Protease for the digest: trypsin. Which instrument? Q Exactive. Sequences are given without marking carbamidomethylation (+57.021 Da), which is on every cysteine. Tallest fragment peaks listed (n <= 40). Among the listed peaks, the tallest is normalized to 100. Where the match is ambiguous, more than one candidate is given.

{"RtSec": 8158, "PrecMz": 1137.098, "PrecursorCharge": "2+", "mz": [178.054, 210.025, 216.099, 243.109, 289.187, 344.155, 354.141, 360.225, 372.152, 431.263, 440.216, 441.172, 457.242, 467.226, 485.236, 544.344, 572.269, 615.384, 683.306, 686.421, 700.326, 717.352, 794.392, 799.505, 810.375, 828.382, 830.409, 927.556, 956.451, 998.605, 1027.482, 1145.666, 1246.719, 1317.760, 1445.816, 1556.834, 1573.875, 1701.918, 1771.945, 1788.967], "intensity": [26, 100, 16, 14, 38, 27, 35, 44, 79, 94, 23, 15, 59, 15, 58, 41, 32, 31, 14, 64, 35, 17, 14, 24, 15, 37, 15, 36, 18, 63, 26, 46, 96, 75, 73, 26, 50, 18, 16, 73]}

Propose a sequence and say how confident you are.
AGGGEISQQQATFAQIAAIAAAAK
Reliability: 0.99
Other contenders: none

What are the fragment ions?
216.099 [internal SQ], 243.109 [b4+], 289.187 [y3+], 344.155 [a5+], 354.141 [b5-H2O+], 360.225 [y4+], 372.152 [b5+], 431.263 [y5+], 457.242 [a6+], 467.226 [b6-H2O+], 485.236 [b6+], 544.344 [y6+], 572.269 [b7+], 615.384 [y7+], 683.306 [b8-NH3+], 686.421 [y8+], 700.326 [b8+], 799.505 [y9+], 810.375 [b9-H2O+], 828.382 [b9+], 927.556 [y10+], 956.451 [b10+], 998.605 [y11+], 1027.482 [b11+], 1145.666 [y12+], 1246.719 [y13+], 1317.760 [y14+], 1445.816 [y15+], 1556.834 [y16-NH3+], 1573.875 [y16+], 1701.918 [y17+], 1771.945 [y18-NH3+], 1788.967 [y18+]

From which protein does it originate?
DEAD-box ATP-dependent RNA helicase 42 (RH42, Q8H0U8), residues 974 to 997 (other genes whose proteins hold it: 2).